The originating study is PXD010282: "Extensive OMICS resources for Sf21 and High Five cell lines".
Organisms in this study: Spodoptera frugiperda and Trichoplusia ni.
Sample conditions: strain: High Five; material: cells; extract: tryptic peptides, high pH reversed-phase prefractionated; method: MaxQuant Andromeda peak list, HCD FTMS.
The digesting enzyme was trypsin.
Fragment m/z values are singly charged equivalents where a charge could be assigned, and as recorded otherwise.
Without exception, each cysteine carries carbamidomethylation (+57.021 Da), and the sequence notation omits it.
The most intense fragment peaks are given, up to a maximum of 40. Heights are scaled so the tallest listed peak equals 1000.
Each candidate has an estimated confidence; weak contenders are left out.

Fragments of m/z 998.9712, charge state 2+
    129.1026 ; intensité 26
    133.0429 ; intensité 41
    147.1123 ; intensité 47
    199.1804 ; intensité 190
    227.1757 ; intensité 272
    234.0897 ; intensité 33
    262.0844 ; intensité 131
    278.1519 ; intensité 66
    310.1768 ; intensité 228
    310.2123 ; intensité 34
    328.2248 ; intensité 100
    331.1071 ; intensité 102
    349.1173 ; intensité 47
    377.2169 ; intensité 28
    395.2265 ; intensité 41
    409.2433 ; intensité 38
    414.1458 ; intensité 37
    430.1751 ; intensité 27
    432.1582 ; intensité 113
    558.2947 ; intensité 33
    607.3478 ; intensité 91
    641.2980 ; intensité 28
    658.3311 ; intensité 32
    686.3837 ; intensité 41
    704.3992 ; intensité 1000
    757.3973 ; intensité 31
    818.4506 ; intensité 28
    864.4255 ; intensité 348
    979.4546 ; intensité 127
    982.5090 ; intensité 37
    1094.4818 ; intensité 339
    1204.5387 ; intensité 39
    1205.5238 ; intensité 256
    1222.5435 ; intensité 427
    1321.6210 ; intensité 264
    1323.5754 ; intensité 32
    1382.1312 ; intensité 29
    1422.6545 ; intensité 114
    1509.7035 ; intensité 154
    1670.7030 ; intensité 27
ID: LLTCSTVQDDCPPTVYK
ID confidence: 0.99
Alternatives: nothing close
Formula: C85H137N21O30S2
Calculated mass: 1995.9282 Da
Error: -0.2 ppm
Matched intensity: 91%
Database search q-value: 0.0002
Source protein: Neurochondrin homolog (LOC113498920, A0A7E5W2Y6)
Location: 60-76
Organism: Trichoplusia ni
Measured neutral mass: 1995.928 Da
Marked peaks: {"129.1026": "y1-18", "133.0429": "imm C(cam)", "147.1123": "y1", "199.1804": "a2", "227.1757": "b2", "234.0897": "internal-TC-28", "262.0844": "internal-TC", "310.1768": "y2", "310.2123": "b3-18", "328.2248": "b3", "331.1071": "internal-TCS-18", "349.1173": "internal-TCS", "395.2265": "internal-PPTV", "409.2433": "y3", "558.2947": "internal-PPTVY", "607.3478": "y5", "658.3311": "b6-18", "686.3837": "y6-18", "704.3992": "y6", "757.3973": "b7-18", "864.4255": "y7", "979.4546": "y8", "1094.4818": "y9", "1204.5387": "y10-18", "1205.5238": "y10-17", "1222.5435": "y10", "1321.6210": "y11", "1422.6545": "y12", "1509.7035": "y13"}